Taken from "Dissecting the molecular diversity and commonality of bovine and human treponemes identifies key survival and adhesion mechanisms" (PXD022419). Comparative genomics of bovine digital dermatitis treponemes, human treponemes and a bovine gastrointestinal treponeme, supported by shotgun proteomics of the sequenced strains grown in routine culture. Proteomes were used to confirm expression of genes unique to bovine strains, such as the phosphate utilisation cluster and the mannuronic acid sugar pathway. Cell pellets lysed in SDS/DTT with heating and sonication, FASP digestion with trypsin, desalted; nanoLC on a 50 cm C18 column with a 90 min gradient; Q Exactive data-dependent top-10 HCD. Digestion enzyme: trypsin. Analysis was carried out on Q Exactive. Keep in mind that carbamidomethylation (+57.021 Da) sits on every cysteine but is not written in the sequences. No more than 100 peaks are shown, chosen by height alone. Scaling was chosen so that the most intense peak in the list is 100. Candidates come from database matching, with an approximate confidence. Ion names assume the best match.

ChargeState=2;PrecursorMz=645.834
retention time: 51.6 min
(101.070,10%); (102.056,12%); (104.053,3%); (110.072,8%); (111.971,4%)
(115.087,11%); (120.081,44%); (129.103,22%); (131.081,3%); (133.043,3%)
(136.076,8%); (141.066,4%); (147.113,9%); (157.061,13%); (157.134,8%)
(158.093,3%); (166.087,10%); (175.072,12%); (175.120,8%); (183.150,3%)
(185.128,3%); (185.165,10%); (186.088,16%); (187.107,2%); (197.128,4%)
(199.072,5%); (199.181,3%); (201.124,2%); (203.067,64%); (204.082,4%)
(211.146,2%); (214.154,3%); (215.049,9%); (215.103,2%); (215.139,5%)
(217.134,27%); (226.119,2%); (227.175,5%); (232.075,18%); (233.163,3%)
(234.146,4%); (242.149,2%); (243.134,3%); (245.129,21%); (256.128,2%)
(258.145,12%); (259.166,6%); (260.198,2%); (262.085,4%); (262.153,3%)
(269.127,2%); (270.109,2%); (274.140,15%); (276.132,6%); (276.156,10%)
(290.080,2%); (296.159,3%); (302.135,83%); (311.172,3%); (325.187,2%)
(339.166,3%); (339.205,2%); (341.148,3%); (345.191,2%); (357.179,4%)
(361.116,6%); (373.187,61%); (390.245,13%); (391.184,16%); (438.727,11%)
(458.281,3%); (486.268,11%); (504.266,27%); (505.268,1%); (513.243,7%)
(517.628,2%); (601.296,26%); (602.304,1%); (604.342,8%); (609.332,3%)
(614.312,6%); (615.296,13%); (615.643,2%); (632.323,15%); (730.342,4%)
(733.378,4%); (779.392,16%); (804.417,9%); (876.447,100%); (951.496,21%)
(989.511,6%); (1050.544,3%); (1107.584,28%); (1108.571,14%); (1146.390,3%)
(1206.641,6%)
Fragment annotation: immonium Q (101.070), immonium E (102.056), immonium F (120.081), y1-H2O (129.103), y1 (147.113), a2 (175.072), DV-CO internal (187.107), b2 (203.067), QI-CO internal (214.154), DV internal (215.103), PF-CO internal (217.134), QI internal (242.149), PF internal (245.129), y2-H2O (258.145), a3 (274.140), y2 (276.156), b3 (302.135), QID internal (357.179), PFQ internal (373.187), y3 (391.184), y7++ (438.727), y8-H2O++ (486.268), y4 (504.266), y4 isotope (505.268), PFQID internal (601.296), PFQID internal isotope (602.304), y5-H2O (614.312), y5-NH3 (615.296), y5 (632.323), PFQIDE internal (730.342), y6 (779.392), y7 (876.447)
Shortlist:
* SDVLPFQIDEK [confident]
PTMs: none
Chemical formula: C58H91N13O20
Calculated mass: 1289.6503 Da
Bond coverage: 9 of 10
From protein: Aspartate--tRNA(Asp/Asn) ligase (aspS, S6A155)
Position in protein: 110-120
Precursor neutral mass: 1289.653 Da
Order not shown by the fragments: S1-D2